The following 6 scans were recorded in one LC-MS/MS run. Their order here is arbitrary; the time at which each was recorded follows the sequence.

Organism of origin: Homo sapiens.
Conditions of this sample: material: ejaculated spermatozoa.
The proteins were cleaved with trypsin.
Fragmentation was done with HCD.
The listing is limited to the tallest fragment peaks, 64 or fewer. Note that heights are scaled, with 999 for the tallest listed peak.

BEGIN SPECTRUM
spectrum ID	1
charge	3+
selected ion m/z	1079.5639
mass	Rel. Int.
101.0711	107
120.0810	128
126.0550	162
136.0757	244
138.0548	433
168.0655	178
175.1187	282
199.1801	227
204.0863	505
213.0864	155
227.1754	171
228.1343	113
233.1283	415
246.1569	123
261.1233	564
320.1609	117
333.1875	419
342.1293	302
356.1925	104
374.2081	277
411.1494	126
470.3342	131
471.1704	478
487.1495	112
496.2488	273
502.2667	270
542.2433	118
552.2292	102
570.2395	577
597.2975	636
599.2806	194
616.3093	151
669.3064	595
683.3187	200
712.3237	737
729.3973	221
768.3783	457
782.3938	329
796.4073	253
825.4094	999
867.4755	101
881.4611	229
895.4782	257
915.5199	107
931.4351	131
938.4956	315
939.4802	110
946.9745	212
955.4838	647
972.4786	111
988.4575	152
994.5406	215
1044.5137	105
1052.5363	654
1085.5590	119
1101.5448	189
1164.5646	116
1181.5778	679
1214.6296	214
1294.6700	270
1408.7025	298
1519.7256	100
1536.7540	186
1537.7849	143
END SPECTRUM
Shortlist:
#1 LLPDEEVVVYGIPYLQNLENIIDTYSAR (confidence 99%)
Assignments: y7 825.41; y6 712.32; y10 1181.58; y9 1052.54; y16++ 955.48; y5 597.30; int(PDEEVV) 669.31; int(PDEEV) 570.24; int(PY) 261.12; int(PDEE) 471.17; y3 333.19; int(PY-CO) 233.13; y8 938.50; int(PDE) 342.13; y12 1408.70; y1 175.12; int(IPY) 374.21; y4 496.25; int(PYLQ) 502.27; y11 1294.67; b8 895.48; b7 796.41; imm. Y 136.08; a2 199.18; b9 994.54; b11 1214.63; y16-NH3++ 946.97; y13 1536.75; b2 227.18; int(PD) 213.09; int(PYLQN) 616.31; y2 246.16; int(VYG) 320.16; int(NL) 228.13; imm. Q 101.07; int(LQN) 356.19; a8 867.48; y13-NH3 1519.73
Recorded at 315.1 min

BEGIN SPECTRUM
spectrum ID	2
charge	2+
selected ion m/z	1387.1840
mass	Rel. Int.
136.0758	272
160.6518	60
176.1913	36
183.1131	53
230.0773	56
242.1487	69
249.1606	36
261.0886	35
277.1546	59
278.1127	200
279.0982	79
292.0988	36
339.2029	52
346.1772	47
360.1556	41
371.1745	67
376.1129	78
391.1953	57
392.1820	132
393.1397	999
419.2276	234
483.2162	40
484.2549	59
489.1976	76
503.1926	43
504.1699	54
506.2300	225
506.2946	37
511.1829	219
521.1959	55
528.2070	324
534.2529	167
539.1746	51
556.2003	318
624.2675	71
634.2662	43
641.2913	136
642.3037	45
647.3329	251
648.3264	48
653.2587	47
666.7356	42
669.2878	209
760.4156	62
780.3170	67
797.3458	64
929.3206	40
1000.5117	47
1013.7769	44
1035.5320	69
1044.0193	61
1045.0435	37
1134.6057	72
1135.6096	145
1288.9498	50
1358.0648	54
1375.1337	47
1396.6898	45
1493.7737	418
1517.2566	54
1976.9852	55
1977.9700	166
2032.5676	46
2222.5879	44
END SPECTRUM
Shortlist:
#1 YNDYIQPIC(cam)LPFDVFQILDGNTK (confidence 99%)
Assignments: b3 393.14; y13 1493.77; a4 528.21; b4 556.20; imm. Y 136.08; y6 647.33; y4 419.23; b5 669.29; b2 278.11; y5 534.25; a5 641.29; int(DYI) 392.18; int(DY) 279.10; b3-NH3 376.11; y10 1134.61; int(IQ) 242.15; y9 1035.53; int(PIC(cam)) 371.17; b6-NH3 780.32; b6 797.35; y7 760.42; y18-H2O++ 1044.02; int(YI) 277.15; int(PIC(cam)L) 484.25; int(ND) 230.08; y17 1976.99; int(IQP) 339.20; b4-NH3 539.17; y12 1396.69; int(PFD) 360.16; int(YI-CO) 249.16; b2-NH3 261.09
Recorded at 306.5 min

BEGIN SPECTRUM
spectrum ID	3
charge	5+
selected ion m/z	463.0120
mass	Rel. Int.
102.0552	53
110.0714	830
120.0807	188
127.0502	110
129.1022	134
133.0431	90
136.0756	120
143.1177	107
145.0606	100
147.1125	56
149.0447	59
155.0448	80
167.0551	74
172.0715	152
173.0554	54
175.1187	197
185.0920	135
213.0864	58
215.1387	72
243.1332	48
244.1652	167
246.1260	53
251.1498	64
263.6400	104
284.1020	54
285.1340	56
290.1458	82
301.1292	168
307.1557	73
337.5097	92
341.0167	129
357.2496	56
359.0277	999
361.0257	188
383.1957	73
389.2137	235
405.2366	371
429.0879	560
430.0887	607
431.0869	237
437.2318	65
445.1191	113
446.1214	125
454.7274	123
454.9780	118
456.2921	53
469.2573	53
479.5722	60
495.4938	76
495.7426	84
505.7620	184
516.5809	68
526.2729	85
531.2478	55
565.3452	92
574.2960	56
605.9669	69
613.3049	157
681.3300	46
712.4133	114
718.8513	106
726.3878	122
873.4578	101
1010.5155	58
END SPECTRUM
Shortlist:
#1 DGC(cam)YHLETSTHHFLSHVDR (confidence 99%)
Assignments: imm. H 110.07; y3 389.21; y1 175.12; imm. F 120.08; y8++ 505.76; y5 613.30; y6 726.39; imm. Y 136.08; y12++ 718.85; y4++ 263.64; y7 873.46; a2 145.06; y8+++ 337.51; imm. C(cam) 133.04; y4 526.27; y2 290.15; b2-H2O 155.04; y9+++ 383.20; y5++ 307.16; y15+++ 605.97; y7++ 437.23; y12+++ 479.57; y8 1010.52; y9++ 574.30; b2 173.06; imm. E 102.06
Recorded at 119.6 min

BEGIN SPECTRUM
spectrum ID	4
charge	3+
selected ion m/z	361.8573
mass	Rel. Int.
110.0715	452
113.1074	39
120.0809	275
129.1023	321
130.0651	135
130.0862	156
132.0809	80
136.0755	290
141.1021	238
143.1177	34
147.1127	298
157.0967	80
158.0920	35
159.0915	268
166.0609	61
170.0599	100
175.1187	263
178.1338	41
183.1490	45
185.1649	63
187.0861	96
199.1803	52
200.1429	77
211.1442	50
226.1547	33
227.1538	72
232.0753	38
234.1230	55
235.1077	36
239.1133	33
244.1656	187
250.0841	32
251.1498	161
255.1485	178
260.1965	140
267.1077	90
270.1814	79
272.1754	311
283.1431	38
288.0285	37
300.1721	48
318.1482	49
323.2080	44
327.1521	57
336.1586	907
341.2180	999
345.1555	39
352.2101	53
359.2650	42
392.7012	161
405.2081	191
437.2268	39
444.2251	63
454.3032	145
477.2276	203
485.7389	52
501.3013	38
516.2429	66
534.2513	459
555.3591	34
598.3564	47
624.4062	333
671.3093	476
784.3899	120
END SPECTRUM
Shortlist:
#1 LWLHETER (confidence 99%)
Assignments: y5++ 336.16; y5 671.31; y4 534.25; imm. H 110.07; a2 272.18; imm. W 159.09; y1 175.12; y7-NH3++ 477.23; y3 405.21; y6++ 392.70; int(LH) 251.15; y6 784.39; int(HE) 267.11; y4-H2O 516.24; y5-H2O++ 327.15; y7++ 485.74; b2 300.17; int(WLH) 437.23; y1-NH3 158.09; int(HE-CO) 239.11
Recorded at 98.8 min

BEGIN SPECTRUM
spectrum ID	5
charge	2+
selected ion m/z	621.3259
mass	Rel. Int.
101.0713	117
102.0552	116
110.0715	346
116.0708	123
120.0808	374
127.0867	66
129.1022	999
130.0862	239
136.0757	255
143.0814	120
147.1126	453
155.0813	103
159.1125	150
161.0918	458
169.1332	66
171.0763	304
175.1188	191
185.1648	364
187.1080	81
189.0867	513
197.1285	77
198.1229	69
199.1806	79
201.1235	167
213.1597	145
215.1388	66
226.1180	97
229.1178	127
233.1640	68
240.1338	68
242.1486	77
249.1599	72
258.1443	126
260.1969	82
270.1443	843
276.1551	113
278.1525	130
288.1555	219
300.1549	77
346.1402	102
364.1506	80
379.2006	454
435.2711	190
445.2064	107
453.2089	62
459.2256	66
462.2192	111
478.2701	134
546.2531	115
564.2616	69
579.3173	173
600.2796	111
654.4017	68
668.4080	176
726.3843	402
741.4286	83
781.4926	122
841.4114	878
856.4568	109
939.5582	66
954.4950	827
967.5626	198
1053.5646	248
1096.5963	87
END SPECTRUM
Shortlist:
#1 TSVIDFTVTMK (confidence 99%)
Assignments: y1-H2O 129.10; y7 841.41; b3-H2O 270.14; y8 954.50; b2 189.09; a2 161.09; y3 379.20; y1 147.11; y6 726.38; imm. F 120.08; int(VI-CO) 185.16; b2-H2O 171.08; y9 1053.56; y1-NH3 130.09; b3 288.16; y5 579.32; int(TV) 201.12; int(SV-CO) 159.11; int(VI) 213.16; y4 478.27; y2 278.15; int(ID) 229.12; int(DFT-H2O) 346.14; int(SV) 187.11; int(DFT) 364.15
Recorded at 198.0 min

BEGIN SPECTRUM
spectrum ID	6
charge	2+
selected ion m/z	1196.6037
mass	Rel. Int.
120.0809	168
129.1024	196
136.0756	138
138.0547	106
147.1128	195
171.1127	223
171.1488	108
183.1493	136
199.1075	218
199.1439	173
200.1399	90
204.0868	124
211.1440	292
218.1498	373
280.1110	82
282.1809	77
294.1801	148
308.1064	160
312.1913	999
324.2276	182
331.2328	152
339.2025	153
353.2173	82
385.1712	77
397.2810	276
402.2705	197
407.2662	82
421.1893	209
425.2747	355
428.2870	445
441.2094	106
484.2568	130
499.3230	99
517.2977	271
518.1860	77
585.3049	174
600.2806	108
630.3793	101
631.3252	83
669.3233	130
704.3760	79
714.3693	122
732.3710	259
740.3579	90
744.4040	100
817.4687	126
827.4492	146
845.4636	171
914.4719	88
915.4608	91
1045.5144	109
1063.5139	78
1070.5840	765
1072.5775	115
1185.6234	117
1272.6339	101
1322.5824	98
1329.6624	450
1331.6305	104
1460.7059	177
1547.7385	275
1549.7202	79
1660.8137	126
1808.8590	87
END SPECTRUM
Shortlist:
#1 TPLIC(cam)FLSMGSDPTNQIDALAK (confidence 99%)
Assignments: b3 312.19; y10 1070.58; y13 1329.66; y2 218.15; b4 425.27; int(PL) 211.14; a4 397.28; y15 1547.74; y5 517.30; b6 732.37; a2 171.11; b2 199.11; int(IC(cam)F) 421.19; y4 402.27; y1-H2O 129.10; y1 147.11; int(PLI) 324.23; y14 1460.71; b5 585.30; b7 845.46; imm. F 120.08; int(C(cam)F) 308.11; y3 331.23; b3-H2O 294.18; b7-H2O 827.45; int(PL-CO) 183.15; int(PTNQID) 669.32; int(PLIC(cam)) 484.26; a7 817.47; y16 1660.81; b6-H2O 714.37; b9-H2O 1045.51; int(PTNQ) 441.21; y6 630.38; y12 1272.63; y2-H2O 200.14; b8-H2O 914.47; int(PLIC(cam)F) 631.33; int(C(cam)F-CO) 280.11; b4-H2O 407.27; a6 704.38
Recorded at 255.4 min